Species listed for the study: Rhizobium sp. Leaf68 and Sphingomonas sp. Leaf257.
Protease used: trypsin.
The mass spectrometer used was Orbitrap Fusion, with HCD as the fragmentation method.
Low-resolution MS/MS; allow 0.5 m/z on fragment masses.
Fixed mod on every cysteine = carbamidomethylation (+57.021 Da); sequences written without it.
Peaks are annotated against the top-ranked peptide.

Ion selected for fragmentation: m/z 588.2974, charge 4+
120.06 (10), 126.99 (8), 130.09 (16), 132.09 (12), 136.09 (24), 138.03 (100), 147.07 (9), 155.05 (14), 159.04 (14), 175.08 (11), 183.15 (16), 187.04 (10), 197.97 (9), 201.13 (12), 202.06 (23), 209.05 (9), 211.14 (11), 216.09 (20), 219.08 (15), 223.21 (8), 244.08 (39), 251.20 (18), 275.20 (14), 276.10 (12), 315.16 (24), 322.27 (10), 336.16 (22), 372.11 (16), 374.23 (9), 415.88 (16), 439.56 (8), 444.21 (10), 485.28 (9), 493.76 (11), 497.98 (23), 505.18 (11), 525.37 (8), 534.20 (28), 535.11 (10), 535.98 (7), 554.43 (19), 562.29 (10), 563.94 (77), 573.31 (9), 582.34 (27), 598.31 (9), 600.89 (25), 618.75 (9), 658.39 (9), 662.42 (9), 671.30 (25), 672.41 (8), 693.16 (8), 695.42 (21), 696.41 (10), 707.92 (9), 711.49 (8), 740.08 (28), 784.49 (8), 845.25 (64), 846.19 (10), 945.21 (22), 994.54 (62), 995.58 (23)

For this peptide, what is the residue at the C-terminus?
K, that is, lysine.

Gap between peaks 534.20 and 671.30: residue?
The two peaks differ by 137.10; this matches histidine (H), residue mass 137.06.

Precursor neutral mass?
2349.160 Da; that is (m/z − 1.00728) times 4.

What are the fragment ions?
{"130.09": "y1-NH3", "136.09": "immonium Y", "138.03": "y3^2", "147.07": "y1", "159.04": "immonium W", "201.13": "y2-NH3 or b2-H2O", "219.08": "b2", "275.20": "y3", "336.16": "y7^2", "439.56": "y13^3", "444.21": "b4-H2O", "493.76": "y14^3", "497.98": "y10^2", "534.20": "y6", "535.11": "y6 isotope", "554.43": "y11^2", "563.94": "y16^3", "658.39": "y13^2", "662.42": "b6", "671.30": "y7", "672.41": "y7 isotope", "711.49": "y20^3", "740.08": "y14^2", "784.49": "y8", "845.25": "y16^2", "945.21": "y18^2", "994.54": "y10", "995.58": "y10 isotope"}

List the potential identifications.
AM[+15.9949]GWAEPIYAHIPLIHGSDGAK, probability 0.99